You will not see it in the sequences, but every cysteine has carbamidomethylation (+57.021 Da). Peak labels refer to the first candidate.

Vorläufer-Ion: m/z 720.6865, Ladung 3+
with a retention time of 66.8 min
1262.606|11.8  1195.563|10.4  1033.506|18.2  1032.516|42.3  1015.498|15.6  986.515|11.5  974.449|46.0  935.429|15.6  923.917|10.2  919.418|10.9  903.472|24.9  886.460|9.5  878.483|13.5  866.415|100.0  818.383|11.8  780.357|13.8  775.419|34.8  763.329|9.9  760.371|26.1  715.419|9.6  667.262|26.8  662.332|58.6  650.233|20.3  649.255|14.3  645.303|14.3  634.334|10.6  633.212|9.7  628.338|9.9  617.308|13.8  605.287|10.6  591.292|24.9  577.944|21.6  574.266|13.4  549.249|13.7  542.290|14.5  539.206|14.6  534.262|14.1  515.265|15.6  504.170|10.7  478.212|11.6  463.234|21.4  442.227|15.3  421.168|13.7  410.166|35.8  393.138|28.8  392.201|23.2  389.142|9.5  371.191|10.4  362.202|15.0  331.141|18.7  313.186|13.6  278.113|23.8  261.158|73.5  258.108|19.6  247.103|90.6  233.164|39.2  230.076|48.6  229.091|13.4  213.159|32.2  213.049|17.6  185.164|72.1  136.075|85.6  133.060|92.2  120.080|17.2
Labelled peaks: 136.075 immonium Y; 185.164 a2; 213.159 b2; 331.141 internal GLC; 715.419 y6; 760.371 y13^2; 866.415 y15^2; 878.483 y7; 923.917 y16^2; 974.449 y17^2; 1262.606 y10
Interpretation: LVTDPDSGLCSHYWGAIIR
How sure: highly likely, 90%
Mods: only the fixed ones | Monoisotopic mass: 2159.0470 Da | Organism: Homo sapiens | Observed mass: 2159.038 Da | Order not shown by the fragments: L1-V2, P5-D6, S7-L9, C10-H12, W14-R19
Another precursor seems to contribute: LFMAQALQEYNN/2 at m/z 721.34, with 133.060 y1; 247.103 y2; 261.158 b2; 392.201 b3; 410.166 y3; 463.234 b4; 539.206 y4; 591.292 b5; 662.332 b6; 667.262 y5; 903.472 b8; 1032.516 b9

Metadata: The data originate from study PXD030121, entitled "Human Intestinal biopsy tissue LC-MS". The sample was taken from Homo sapiens. Conditions of this sample: material: colon biopsy tissue; clinical group: severe ulcerative colitis; treatment: none (no infliximab history). Digest: trypsin. Fragment spectra were generated by HCD and measured on Orbitrap Exploris 480.